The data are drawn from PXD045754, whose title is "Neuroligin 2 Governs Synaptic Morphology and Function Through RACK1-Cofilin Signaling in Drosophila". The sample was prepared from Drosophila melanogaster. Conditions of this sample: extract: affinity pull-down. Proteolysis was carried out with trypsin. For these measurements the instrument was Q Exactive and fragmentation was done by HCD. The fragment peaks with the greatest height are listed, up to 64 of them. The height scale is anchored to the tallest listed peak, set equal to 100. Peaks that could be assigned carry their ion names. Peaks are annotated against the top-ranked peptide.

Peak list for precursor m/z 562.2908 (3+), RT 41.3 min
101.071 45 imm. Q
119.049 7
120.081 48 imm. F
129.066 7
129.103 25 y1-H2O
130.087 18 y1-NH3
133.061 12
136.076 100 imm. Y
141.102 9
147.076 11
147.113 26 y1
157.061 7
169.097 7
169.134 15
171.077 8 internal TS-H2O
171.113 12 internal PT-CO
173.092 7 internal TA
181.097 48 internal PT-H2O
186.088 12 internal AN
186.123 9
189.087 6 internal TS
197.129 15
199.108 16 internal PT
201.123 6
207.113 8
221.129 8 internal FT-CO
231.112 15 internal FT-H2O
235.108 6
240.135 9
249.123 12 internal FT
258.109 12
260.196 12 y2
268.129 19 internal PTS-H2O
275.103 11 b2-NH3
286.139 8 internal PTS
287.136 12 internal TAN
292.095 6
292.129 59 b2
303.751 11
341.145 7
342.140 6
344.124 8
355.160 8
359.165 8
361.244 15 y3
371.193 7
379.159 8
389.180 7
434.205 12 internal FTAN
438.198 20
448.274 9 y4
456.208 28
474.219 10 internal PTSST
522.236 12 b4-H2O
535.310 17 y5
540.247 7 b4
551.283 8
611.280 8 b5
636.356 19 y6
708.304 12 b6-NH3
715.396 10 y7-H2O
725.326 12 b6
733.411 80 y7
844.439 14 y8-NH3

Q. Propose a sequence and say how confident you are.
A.
#1 YQFTANVQPTSSTIK (99%)

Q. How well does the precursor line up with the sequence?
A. That is an error of +2.2 ppm, since the calculated m/z is 562.2895.